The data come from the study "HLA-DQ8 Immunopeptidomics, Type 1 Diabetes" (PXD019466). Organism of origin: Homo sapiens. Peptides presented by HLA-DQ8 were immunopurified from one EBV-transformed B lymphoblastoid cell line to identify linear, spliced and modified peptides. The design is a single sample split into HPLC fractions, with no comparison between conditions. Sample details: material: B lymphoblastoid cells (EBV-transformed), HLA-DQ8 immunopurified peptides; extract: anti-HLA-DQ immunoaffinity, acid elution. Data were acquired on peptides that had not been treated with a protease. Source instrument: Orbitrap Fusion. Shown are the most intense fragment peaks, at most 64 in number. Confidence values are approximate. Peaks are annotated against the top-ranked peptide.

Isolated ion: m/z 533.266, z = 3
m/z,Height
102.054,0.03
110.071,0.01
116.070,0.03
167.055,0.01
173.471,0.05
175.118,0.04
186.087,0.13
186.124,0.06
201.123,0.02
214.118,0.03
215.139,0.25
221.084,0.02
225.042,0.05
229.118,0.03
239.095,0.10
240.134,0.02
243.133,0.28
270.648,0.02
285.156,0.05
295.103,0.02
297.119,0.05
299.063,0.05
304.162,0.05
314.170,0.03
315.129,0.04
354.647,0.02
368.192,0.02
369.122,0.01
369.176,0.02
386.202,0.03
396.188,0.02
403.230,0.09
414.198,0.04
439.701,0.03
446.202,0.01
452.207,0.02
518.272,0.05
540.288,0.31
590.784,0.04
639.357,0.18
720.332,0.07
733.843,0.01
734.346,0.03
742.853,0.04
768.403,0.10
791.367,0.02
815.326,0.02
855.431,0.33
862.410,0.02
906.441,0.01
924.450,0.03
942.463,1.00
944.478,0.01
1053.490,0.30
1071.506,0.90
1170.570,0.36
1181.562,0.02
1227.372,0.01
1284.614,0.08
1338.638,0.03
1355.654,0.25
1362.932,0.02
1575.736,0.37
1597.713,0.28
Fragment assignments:
102.054  Imm-E
110.071  Imm-H
175.118  y1
186.087  internal-AN
186.124  internal-NV-CO
201.123  internal-VE-CO
214.118  internal-NV
215.139  a2
229.118  internal-VE
243.133  b2
270.648  y4(2+)
285.156  internal-ANV
297.119  internal-EAN-H2O
304.162  y2
314.170  b3
315.129  internal-EAN
386.202  y3-NH3
403.230  y3
414.198  internal-EANV
540.288  y4
639.357  y5
733.843  y13-H2O(2+)
742.853  y13(2+)
768.403  y6
855.431  y7
924.450  y8-H2O
942.463  y8
1053.490  y9-H2O
1071.506  y9
1170.570  y10
1284.614  y11
1338.638  y12-NH3
1355.654  y12
Matches:
1) IEANVESSEVHVER, 99%
Elemental formula: C66H108N20O26
Source protein: Syntaxin-12 (STX12, Q86Y82)
Location: 219-232
Taxon: Homo sapiens
Precursor neutral mass: 1596.776 Da